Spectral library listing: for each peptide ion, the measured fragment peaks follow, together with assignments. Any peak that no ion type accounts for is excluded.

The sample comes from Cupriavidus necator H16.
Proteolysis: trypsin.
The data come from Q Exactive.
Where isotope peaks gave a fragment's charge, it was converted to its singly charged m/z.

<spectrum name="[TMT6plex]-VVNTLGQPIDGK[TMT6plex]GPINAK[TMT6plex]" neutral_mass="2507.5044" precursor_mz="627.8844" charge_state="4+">
<mz_array>101.072 155.083 183.150 186.088 211.145 230.172 301.245 326.173 329.240 376.278 415.289 428.309 447.315 530.316 542.352 561.359 587.338 615.406 625.390 643.400 674.444 728.490 738.473 740.452 756.484 771.495 797.475 813.505 828.518 913.572 941.564 1185.776 1242.797 1340.807 1357.824 1470.908 1550.938 1567.961 1678.013 1678.993 1736.015 1753.040</mz_array>
<intensity_array>7.2 2.6 19.9 6.2 4.8 34.0 6.8 5.2 16.0 18.3 3.1 14.9 12.8 3.3 29.2 17.8 3.7 17.3 22.9 75.9 2.5 4.6 5.5 5.6 15.5 8.1 6.5 19.4 10.0 4.9 13.8 3.9 51.4 3.2 40.9 13.3 5.3 100.0 4.8 2.9 5.5 8.3</intensity_array>
<label>"Q immonium" "internal GP" "internal PI-CO" "internal GQ" "internal PI" "intact tag" "a1" "internal PID" "b1" "y1" "internal GK[TMT6plex]" "b2" "y2" "internal DGK[TMT6plex]" "b3" "y3" "internal DGK[TMT6plex]G" "a4" "b4-H2O" "b4" "y4" "a5" "b5-H2O" "internal PIDGK[TMT6plex]" "b5" "y5" "internal PIDGK[TMT6plex]G" "b6" "y6" "a7" "b7" "y7" "y8" "y9-NH3" "y9" "y10" "y11-NH3" "y11" "y12-H2O" "y12-NH3" "y13-NH3" "y13"</label>
</spectrum>
How sure: 99%

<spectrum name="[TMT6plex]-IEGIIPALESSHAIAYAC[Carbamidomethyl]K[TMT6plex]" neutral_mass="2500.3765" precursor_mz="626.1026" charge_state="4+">
<mz_array>102.056 110.072 133.044 136.077 141.103 169.098 185.130 207.114 209.105 230.172 235.109 282.183 315.261 343.256 376.278 383.169 411.226 472.299 529.321 536.308 607.345 614.410 642.404 727.493 755.489 770.408 841.446 923.579 954.530 1025.567 1162.629 1321.757 1339.775 1448.833 1458.822 1476.832 1547.866 1578.816 1649.851 1660.950 1731.988 1746.908</mz_array>
<intensity_array>4.7 38.4 5.8 58.1 16.4 22.4 4.3 7.4 5.5 38.0 4.4 8.9 7.3 11.7 52.8 4.2 7.2 13.0 63.4 64.3 38.1 37.6 100.0 5.9 48.0 24.2 33.4 6.2 18.5 15.4 8.9 4.1 5.6 7.5 8.9 10.9 24.0 4.6 4.7 14.4 10.2 14.3</intensity_array>
<label>"E immonium" "H immonium" "C(cam) immonium" "Y immonium" "internal PA-CO" "internal PA" "internal AL" "internal AY-CO" "internal HA" "intact tag" "internal AY" "internal IPA" "a1" "b1" "y1" "internal SSHA" "internal PALE" "b2" "b3" "y2" "y3" "a4" "b4" "a5" "b5" "y4" "y5" "b7" "y6" "y7" "y8" "b11-H2O" "b11" "a12" "b12-H2O" "b12" "b13" "y12" "y13" "b14" "b15" "y14"</label>
</spectrum>
How sure: 99%